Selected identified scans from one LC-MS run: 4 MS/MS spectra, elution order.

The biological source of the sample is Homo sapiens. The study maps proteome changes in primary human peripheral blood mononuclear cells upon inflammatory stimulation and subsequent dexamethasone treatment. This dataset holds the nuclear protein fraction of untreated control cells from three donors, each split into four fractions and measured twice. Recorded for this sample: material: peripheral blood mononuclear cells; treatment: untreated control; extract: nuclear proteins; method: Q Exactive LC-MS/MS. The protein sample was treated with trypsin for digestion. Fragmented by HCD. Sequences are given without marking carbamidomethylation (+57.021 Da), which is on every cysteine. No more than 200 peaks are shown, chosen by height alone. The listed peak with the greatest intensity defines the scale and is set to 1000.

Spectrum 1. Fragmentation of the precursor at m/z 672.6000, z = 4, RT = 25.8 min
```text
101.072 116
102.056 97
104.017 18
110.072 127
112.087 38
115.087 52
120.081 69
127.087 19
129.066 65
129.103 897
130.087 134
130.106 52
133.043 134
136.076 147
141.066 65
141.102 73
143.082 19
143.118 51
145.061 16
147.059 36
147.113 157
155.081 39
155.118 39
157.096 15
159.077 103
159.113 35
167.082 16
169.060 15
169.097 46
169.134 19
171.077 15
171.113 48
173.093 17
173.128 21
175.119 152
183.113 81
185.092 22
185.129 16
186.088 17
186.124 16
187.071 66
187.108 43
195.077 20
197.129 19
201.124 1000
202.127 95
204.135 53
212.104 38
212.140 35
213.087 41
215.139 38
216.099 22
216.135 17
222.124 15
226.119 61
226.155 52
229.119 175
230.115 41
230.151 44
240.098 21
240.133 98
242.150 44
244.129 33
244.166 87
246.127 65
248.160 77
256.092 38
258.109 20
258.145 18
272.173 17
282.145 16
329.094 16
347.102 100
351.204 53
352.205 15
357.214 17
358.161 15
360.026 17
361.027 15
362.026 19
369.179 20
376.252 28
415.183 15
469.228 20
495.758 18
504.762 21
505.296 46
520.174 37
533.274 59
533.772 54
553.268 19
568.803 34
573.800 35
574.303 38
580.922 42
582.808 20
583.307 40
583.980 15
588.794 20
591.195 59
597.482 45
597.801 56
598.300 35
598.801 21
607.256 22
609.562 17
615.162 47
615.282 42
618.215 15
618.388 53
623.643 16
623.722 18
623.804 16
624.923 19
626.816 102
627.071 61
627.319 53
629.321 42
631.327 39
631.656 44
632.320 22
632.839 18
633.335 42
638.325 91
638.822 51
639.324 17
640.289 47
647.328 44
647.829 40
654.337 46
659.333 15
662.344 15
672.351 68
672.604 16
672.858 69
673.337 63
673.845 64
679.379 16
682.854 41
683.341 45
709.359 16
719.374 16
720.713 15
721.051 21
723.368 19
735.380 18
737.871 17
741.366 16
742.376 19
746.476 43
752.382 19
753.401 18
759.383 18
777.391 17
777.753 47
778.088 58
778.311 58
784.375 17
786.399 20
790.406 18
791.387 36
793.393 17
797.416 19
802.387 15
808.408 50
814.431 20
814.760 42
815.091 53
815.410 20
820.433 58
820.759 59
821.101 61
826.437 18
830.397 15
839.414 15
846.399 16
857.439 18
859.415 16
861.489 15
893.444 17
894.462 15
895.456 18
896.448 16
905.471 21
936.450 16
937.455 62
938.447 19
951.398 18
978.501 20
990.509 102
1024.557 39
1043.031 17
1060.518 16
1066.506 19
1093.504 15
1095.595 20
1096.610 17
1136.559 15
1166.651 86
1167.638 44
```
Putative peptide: DLEGLSQRHEEKVAAYDKLEKTK [very likely]
Identified fragments: 201.124 [a2], 129.103 [y1-H2O], 229.119 [b2], 147.113 [y1], 136.076 [immonium Y], 130.087 [y1-NH3], 110.072 [immonium H], 101.072 [immonium Q], 240.133 [int(GLS-H2O)], 102.056 [immonium E], 202.127 [a2 isotope], 1166.651 [y10], 248.160 [y2], 820.433 [y21+++], 618.388 [y5], 130.106 [y1-H2O isotope], 505.296 [y4], 242.150 [int(VAA)], 230.151 [y2-H2O], 746.476 [y6], 1024.557 [y8], 112.087 [immonium R-NH3], 376.252 [y3], 721.051 [y18+++ isotope], 1095.595 [y9], 752.382 [b13-H2O++], 753.401 [y13-NH3++], 258.145 [int(GLS)], 826.437 [y14++], 357.214 [int(EKV)], 672.604 [precursor++++], 861.489 [y7], 720.713 [y18+++], 358.161 [b3], 415.183 [b4]

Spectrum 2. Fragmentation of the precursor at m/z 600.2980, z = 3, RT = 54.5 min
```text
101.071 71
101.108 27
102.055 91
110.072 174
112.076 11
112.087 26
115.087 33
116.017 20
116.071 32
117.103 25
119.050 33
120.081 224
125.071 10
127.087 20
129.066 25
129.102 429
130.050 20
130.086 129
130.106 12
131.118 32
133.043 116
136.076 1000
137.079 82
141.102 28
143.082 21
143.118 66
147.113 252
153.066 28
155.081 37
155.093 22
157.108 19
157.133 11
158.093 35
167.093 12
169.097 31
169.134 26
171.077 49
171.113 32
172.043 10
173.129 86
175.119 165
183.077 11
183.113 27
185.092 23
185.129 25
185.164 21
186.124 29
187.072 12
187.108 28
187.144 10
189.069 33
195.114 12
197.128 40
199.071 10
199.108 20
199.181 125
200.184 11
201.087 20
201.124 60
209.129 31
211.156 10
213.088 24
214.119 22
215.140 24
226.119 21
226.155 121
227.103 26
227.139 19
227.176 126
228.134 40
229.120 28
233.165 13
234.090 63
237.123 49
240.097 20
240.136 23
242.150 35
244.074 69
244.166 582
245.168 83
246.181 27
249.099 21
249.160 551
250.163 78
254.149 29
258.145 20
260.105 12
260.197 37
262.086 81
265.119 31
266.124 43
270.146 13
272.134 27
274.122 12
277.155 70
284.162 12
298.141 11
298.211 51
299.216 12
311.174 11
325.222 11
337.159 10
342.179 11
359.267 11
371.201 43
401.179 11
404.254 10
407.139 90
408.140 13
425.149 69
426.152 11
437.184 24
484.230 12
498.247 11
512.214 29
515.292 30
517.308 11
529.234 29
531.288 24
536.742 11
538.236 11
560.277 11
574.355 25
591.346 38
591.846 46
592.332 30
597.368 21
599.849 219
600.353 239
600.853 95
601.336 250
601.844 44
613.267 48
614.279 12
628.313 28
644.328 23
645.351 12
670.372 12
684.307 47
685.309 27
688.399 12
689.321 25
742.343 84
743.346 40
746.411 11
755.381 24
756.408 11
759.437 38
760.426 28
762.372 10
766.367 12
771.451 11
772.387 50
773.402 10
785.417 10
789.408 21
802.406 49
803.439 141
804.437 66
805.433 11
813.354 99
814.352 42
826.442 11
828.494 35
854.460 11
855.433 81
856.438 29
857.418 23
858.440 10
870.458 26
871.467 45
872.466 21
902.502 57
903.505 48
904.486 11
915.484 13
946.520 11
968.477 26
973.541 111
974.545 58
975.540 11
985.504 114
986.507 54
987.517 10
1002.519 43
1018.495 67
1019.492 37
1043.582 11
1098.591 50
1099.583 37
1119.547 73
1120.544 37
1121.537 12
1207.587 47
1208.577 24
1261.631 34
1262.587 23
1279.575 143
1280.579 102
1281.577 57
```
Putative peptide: YICTYINVQERDPK [near certain]
Identified fragments: 136.076 [immonium Y], 244.166 [y2], 249.160 [a2], 129.102 [y1-H2O], 147.113 [y1], 130.086 [y1-NH3], 226.155 [y2-H2O], 133.043 [immonium C(cam)], 985.504 [y8], 102.055 [immonium E], 407.139 [int(CTY-H2O)], 245.168 [y2 isotope], 137.079 [immonium Y isotope], 250.163 [a2 isotope], 101.071 [immonium Q], 277.155 [b2], 425.149 [int(CTY)], 986.507 [y8 isotope], 772.387 [y6], 1098.591 [y9], 871.467 [y7], 515.292 [y4], 529.234 [int(QERD)], 101.108 [immonium K], 112.087 [immonium R-NH3], 968.477 [y8-NH3], 437.184 [b3], 644.328 [y5], 872.466 [y7 isotope], 227.139 [y2-NH3], 408.140 [int(CTY-H2O) isotope], 130.106 [y1-H2O isotope], 426.152 [int(CTY) isotope], 538.236 [b4], 401.179 [int(ERD)], 342.179 [int(NVQ)], 987.517 [y8 2nd isotope]

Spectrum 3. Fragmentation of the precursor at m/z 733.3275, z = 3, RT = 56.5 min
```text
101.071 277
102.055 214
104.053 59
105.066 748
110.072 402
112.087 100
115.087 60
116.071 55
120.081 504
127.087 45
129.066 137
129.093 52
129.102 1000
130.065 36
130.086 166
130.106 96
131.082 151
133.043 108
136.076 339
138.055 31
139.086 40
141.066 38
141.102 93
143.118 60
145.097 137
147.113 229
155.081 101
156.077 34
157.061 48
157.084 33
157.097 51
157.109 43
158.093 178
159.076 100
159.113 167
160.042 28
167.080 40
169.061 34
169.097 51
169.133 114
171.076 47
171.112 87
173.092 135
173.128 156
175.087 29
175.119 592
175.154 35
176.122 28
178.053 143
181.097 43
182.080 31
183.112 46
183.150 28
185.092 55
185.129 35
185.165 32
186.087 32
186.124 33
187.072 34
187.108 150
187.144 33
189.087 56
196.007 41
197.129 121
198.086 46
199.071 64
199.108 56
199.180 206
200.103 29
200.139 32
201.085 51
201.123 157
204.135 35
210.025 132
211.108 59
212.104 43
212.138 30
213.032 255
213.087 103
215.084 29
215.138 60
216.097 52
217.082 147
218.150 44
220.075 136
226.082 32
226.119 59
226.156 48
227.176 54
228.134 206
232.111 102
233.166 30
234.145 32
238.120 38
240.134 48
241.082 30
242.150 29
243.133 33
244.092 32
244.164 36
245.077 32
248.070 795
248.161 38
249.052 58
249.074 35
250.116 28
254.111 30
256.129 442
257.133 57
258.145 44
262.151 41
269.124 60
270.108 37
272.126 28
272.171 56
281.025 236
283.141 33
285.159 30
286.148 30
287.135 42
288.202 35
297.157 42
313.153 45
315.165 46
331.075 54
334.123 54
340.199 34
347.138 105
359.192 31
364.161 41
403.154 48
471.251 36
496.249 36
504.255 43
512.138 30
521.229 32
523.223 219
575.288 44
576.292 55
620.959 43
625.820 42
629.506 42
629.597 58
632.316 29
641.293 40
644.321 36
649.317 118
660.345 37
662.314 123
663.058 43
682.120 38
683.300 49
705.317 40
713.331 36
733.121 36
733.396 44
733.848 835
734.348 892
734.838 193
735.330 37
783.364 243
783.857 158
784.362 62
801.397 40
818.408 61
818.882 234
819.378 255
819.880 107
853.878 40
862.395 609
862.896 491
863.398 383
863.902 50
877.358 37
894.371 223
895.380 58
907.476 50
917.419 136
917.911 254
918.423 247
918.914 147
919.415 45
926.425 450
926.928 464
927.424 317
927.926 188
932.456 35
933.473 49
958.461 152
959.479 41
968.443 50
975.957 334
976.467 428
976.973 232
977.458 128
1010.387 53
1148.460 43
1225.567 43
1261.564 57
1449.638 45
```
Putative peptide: SCVQSAVGMLRDQNESCTR [very likely]
Identified fragments: 248.070 [b2], 862.395 [y15++], 175.119 [y1], 862.896 [y15++ isotope], 926.928 [y16++ isotope], 926.425 [y16++], 976.467 [y17++ isotope], 863.398 [y15++ 2nd isotope], 975.957 [y17++], 927.424 [y16++ 2nd isotope], 101.071 [immonium Q], 819.378 [y14++ isotope], 917.911 [y16-NH3++], 783.364 [y13++], 818.882 [y14++], 976.973 [y17++ 2nd isotope], 894.371 [y7], 523.223 [y4], 102.055 [immonium E], 228.134 [int(AVG)], 927.926 [y16++ 3rd isotope], 158.093 [y1-NH3], 220.075 [a2], 917.419 [y16-H2O++], 133.043 [immonium C(cam)], 819.880 [y14++ 2nd isotope], 347.138 [b3], 112.087 [immonium R-NH3], 269.124 [int(QSA-H2O)], 104.053 [immonium M], 895.380 [y7 isotope], 1261.564 [y10-NH3], 863.902 [y15++ 3rd isotope], 240.134 [int(SAV-H2O)], 315.165 [int(VQS)], 258.145 [int(SAV)], 157.109 [y1-H2O], 297.157 [int(VQS-H2O)], 287.135 [int(QSA)], 705.317 [y11++], 853.878 [y15-NH3++], 249.074 [b2 isotope], 176.122 [y1 isotope]

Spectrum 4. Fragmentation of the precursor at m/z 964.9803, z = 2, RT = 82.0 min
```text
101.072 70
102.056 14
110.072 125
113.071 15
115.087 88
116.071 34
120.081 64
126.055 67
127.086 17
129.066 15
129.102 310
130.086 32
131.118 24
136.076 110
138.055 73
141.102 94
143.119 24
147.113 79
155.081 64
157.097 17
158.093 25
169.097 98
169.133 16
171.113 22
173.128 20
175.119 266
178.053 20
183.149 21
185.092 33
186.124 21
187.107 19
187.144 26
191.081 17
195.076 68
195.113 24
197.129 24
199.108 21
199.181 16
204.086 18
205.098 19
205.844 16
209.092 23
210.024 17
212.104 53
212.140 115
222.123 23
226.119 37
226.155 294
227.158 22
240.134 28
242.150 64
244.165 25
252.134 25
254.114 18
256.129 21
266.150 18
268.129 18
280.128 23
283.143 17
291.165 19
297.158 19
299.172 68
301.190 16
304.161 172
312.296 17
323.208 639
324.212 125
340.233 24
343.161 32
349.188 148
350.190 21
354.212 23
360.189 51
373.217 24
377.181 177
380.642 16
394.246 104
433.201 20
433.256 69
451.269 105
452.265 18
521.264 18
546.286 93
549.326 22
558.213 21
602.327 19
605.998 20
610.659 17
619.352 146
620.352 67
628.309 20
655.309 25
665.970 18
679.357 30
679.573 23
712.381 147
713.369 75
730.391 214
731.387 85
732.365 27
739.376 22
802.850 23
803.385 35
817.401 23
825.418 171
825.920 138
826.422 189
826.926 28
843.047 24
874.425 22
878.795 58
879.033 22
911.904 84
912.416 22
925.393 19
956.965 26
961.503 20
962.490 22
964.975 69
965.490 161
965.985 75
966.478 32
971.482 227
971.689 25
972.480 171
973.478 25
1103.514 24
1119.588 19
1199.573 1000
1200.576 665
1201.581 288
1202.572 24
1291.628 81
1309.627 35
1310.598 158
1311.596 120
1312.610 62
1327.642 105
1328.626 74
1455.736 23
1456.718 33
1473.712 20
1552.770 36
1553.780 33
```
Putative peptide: [-17.0265]-QPAPPKQPMPAAGELEER [near certain]
Identified fragments: 1199.573 [y11], 1200.576 [y11 isotope], 323.208 [int(PPK)], 1201.581 [y11 2nd isotope], 175.119 [y1], 971.482 [y9], 730.391 [b7], 826.422 [y15++ 2nd isotope], 377.181 [b4], 304.161 [y2], 825.418 [y15++], 972.480 [y9 isotope], 1310.598 [y12-NH3], 349.188 [a4], 712.381 [b7-H2O], 619.352 [int(PAPPKQ)], 825.920 [y15++ isotope], 324.212 [int(PPK) isotope], 1311.596 [y12-NH3 isotope], 451.269 [int(PPKQ)], 1327.642 [y12], 394.246 [int(APPK)], 546.286 [y4], 713.369 [b7-NH3], 101.072 [immonium Q], 964.975 [precursor++], 620.352 [int(PAPPKQ) isotope], 1312.610 [y12-NH3 2nd isotope], 1552.770 [y14], 803.385 [y7], 1309.627 [y12-H2O], 1553.780 [y14 isotope], 679.357 [int(PPKQPM)], 240.134 [int(PAA)], 826.926 [y15++ 3rd isotope], 732.365 [y6], 655.309 [y12-H2O++], 252.134 [a3], 158.093 [y1-NH3], 973.478 [y9 2nd isotope], 209.092 [b2], 354.212 [int(PKQ)], 1455.736 [y13], 280.128 [b3], 874.425 [y8], 350.190 [a4 isotope], 433.201 [y3], 297.158 [int(PAAG)], 602.327 [b6], 266.150 [int(PAP)], 191.081 [b2-H2O], 102.056 [immonium E]